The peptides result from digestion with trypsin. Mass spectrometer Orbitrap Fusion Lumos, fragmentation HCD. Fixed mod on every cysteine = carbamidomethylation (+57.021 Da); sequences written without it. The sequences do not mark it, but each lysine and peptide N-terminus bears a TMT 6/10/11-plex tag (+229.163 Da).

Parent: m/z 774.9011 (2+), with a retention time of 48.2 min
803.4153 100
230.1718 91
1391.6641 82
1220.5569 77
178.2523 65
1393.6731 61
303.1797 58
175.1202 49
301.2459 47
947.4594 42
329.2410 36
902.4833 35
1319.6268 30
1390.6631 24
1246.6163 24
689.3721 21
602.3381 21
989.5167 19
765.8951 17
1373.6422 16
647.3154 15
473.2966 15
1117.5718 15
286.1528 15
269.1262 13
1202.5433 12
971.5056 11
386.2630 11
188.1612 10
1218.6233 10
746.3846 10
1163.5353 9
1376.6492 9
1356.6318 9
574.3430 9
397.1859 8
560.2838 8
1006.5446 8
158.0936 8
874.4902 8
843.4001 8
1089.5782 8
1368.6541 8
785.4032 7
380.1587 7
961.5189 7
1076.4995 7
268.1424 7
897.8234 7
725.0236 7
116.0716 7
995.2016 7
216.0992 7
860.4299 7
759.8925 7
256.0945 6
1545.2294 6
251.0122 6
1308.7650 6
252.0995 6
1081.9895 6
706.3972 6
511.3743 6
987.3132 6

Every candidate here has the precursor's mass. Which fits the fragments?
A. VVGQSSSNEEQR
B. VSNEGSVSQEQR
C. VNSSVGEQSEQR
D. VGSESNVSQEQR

Candidate D. Matched b and y ion counts: 7 for A, 12 for B, 8 for C and 20 for D.

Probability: 99%
Identified fragments: b6 at 803.4153 | whole tag at 230.1718 | y11 at 1220.5569 | y2 at 303.1797 | y1 at 175.1202 | a1 at 301.2459 | y8 at 947.4594 | b1 at 329.2410 | b7 at 902.4833 | b10 at 1246.6163 | b5 at 689.3721 | b4 at 602.3381 | b8 at 989.5167 | p-H2O²⁺ at 765.8951 | y5 at 647.3154 | b3 at 473.2966 | b9 at 1117.5718 | y2-NH3 at 286.1528 | y11-H2O at 1202.5433 | b8-H2O at 971.5056 | b2 at 386.2630 | a10 at 1218.6233 | y6 at 746.3846 | y10 at 1163.5353 | a4 at 574.3430 | y4 at 560.2838 | y1-NH3 at 158.0936 | a7 at 874.4902 | y7-NH3 at 843.4001 | a9 at 1089.5782 | b6-H2O at 785.4032 | a8 at 961.5189 | y9 at 1076.4995 | internal SQ at 216.0992 | y7 at 860.4299